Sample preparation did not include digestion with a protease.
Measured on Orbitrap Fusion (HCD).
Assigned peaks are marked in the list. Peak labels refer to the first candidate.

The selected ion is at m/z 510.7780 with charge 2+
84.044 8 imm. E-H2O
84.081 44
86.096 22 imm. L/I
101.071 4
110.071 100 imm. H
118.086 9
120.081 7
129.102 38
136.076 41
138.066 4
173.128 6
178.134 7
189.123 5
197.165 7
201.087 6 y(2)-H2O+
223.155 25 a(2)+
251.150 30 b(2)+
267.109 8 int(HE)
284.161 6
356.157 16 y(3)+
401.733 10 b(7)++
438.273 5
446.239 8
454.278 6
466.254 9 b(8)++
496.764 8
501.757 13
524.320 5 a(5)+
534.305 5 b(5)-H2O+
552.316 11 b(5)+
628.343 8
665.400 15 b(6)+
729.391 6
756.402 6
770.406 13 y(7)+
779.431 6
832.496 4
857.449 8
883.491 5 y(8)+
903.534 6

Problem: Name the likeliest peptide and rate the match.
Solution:
  HLSTIIHEA	confident, 99%

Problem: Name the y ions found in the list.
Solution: y3, y7 and y8.

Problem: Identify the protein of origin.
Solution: Inhibitor of nuclear factor kappa-B kinase subunit alpha (CHUK, O15111), residues 719 to 727.

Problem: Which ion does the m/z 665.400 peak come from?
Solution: m/z 665.400 is assigned as b(6)+, that is, the first 6 residues (HLSTII), charge 1+.